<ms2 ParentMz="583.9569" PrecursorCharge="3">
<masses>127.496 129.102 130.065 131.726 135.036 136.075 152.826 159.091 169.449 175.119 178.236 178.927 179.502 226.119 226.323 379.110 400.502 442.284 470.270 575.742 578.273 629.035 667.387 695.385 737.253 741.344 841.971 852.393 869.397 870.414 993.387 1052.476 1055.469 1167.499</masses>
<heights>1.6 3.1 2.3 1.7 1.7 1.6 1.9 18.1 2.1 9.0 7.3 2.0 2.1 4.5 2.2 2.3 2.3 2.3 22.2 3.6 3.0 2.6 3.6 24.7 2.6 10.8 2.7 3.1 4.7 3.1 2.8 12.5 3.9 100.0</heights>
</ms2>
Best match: RLAEPQWQYENTSK
Match probability: 90%
Intensity explained: 35% | Measured neutral mass: 1748.849 Da | Order not shown by the fragments: R1-E4, P5-Q6, E10-K14
Marked peaks: 129.10 [y1-H2O] | 136.08 [immonium Y] | 159.09 [y3-H2O(2+)] | 470.27 [b4] | 578.27 [y5] | 667.39 [a6] | 695.39 [b6] | 741.34 [y6] | 869.40 [y7] | 1055.47 [y8]

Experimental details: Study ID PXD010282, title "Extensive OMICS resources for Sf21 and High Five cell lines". The study's record names Spodoptera frugiperda and Trichoplusia ni. Sample details: strain: High Five; material: cells; extract: tryptic peptides, high pH reversed-phase prefractionated; method: MaxQuant Andromeda peak list, HCD FTMS. Peptides were produced with trypsin as the protease. Fragment m/z values are singly charged equivalents where a charge could be assigned, and as recorded otherwise.